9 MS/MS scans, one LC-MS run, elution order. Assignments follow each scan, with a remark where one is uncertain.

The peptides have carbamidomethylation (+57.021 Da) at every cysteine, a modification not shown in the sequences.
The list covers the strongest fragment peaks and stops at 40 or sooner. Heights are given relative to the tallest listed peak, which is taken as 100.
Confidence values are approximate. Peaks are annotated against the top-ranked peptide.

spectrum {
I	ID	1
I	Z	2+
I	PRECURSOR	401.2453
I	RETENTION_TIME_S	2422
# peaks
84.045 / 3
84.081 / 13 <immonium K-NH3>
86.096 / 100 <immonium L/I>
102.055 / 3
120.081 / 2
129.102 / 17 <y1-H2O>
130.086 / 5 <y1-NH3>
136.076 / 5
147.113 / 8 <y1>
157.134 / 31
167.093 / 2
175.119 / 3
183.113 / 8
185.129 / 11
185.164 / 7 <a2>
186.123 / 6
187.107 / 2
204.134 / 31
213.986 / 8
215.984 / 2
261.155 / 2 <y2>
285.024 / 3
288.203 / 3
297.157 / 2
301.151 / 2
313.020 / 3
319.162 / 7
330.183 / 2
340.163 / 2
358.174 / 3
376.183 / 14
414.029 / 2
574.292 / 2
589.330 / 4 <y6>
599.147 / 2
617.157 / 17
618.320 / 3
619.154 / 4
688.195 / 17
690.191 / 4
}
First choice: LVSAGINK 90%
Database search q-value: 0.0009

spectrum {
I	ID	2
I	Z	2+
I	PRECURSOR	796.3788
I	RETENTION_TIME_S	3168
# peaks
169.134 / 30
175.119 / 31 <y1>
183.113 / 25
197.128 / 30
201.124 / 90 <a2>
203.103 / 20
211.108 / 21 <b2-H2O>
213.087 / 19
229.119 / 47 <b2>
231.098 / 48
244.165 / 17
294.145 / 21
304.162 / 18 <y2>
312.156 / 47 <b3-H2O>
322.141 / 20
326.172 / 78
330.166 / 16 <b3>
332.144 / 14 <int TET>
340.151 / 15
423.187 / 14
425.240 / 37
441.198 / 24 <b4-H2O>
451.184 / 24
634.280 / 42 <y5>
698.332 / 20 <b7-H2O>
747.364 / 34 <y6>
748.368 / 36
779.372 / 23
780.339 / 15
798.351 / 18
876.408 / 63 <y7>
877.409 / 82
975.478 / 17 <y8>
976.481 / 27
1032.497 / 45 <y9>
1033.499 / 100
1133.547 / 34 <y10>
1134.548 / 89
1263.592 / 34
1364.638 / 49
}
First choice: EVTETGVELSNEER 99%
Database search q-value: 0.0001

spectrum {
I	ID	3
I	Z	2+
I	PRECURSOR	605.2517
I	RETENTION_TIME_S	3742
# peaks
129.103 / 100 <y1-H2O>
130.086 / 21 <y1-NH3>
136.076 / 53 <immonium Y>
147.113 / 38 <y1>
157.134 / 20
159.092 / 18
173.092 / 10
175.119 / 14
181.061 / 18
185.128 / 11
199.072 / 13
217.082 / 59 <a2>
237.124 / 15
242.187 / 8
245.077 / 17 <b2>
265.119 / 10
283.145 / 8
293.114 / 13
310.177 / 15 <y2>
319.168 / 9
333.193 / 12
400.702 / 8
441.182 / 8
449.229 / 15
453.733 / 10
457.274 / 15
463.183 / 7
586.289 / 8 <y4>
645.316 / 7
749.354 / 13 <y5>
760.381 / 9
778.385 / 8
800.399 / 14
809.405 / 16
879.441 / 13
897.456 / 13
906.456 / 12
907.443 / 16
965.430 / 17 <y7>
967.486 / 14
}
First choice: DESEYEFYK 99%
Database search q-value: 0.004

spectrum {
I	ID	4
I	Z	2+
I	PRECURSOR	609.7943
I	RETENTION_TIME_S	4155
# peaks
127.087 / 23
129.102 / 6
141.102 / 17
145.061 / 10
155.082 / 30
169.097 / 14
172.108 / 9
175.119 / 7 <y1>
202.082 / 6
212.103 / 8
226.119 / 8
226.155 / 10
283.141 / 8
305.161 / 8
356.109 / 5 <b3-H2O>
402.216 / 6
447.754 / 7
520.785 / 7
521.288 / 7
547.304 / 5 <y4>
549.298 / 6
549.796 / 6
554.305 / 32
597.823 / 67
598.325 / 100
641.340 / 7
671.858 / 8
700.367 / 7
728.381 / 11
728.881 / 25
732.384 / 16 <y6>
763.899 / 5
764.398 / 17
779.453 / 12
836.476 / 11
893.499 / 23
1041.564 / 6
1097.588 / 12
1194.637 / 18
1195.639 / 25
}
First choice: EEDLGQLVCR 90%
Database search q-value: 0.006
Probably co-isolated: SGGPAGGFPGFGGPKPGAGPR, 3+, precursor 608.98. Ions: b2 145.061, b3 202.082, y6 554.305, y8 779.453, y9 836.476, y10 893.499, y12 1097.588, y13 1194.637

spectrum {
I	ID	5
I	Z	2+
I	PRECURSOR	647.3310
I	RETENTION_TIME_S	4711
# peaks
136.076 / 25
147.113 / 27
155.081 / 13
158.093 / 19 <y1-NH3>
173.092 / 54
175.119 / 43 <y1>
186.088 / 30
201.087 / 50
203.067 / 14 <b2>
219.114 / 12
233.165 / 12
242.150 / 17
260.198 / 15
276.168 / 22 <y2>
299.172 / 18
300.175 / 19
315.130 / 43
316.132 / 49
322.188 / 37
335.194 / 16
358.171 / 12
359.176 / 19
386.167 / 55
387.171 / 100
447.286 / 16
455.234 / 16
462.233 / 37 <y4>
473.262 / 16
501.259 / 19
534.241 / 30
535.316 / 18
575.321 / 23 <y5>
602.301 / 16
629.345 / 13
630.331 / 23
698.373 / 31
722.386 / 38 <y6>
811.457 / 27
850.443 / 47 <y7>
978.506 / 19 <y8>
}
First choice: SDLQQFIGETR 90%
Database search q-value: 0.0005

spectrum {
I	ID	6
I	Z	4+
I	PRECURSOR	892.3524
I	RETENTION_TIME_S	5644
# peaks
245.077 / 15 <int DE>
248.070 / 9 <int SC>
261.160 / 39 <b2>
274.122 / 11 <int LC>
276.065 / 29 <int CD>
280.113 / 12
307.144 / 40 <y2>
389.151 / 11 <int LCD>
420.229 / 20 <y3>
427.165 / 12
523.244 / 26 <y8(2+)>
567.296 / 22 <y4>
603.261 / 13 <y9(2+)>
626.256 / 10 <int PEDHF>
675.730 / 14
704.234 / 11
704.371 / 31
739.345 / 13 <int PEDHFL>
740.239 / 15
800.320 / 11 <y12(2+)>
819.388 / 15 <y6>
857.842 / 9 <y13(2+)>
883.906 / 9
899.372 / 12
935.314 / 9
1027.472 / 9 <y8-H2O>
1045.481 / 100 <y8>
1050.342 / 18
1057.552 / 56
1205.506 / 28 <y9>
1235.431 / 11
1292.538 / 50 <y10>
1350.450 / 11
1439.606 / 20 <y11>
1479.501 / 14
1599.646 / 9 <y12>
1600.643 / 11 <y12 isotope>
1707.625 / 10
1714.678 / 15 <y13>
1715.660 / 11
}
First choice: FLCDGSFHCADGQDELDCFSCPEDHFLCK 90%
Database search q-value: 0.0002

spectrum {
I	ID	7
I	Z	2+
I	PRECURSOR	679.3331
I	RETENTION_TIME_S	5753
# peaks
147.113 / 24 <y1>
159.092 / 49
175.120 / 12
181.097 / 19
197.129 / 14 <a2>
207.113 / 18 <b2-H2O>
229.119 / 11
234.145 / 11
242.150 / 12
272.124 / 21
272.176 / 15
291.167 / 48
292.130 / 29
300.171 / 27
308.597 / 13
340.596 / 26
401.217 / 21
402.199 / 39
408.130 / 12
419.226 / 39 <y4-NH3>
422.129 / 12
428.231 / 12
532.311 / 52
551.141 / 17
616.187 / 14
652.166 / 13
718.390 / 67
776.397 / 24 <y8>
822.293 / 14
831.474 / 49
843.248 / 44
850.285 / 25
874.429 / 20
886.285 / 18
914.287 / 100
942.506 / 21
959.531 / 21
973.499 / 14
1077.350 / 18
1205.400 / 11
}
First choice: [Gln->pyro-Glu]-QILDEGGPEAFAK 60%

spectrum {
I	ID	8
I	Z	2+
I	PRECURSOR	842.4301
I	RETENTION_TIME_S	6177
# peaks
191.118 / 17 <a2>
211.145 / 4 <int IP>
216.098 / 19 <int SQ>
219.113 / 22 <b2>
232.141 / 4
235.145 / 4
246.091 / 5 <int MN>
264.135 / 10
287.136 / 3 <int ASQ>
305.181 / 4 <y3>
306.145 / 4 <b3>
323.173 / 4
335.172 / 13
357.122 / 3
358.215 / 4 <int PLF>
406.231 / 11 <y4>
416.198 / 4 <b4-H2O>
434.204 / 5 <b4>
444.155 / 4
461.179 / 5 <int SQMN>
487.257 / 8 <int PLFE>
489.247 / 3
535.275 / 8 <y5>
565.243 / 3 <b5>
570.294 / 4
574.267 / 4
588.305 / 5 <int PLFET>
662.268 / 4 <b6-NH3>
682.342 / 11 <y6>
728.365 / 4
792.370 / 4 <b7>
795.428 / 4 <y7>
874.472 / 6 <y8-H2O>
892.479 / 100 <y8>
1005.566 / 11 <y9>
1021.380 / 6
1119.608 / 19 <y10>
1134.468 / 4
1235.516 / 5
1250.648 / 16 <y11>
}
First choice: FASQMNIPLFETSAK 90%
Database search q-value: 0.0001

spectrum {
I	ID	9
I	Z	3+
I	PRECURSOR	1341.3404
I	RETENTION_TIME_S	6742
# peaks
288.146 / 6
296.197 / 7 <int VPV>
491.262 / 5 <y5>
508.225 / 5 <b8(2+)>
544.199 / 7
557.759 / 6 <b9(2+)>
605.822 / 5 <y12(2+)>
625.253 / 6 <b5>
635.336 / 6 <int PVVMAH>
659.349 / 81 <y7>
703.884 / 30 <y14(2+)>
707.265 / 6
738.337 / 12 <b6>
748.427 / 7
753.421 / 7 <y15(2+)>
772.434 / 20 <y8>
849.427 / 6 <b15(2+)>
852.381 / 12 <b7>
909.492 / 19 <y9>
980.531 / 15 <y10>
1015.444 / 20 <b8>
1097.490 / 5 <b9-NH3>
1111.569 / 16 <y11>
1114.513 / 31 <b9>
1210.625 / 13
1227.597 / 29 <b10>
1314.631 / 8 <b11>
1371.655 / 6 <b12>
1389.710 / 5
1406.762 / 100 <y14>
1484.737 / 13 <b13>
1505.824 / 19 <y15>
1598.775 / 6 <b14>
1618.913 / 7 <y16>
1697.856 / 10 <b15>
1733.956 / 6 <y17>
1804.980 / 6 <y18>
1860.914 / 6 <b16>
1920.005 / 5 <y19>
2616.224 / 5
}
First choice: HVCNNLNYVISGINVYNQDADIVPVVMAHLPAGTSAR 99%
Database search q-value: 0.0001

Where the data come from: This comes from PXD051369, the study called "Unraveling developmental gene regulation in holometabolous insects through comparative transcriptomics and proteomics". The specimen is from Bombyx mori. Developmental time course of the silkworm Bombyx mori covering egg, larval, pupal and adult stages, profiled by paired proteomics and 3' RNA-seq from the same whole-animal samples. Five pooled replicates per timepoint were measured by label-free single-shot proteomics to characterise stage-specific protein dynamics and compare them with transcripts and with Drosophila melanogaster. Experimental condition: material: whole animal; time: egg, freshly laid (white); stage: egg. Digest: trypsin. Instrument: Orbitrap Exploris 480, HCD.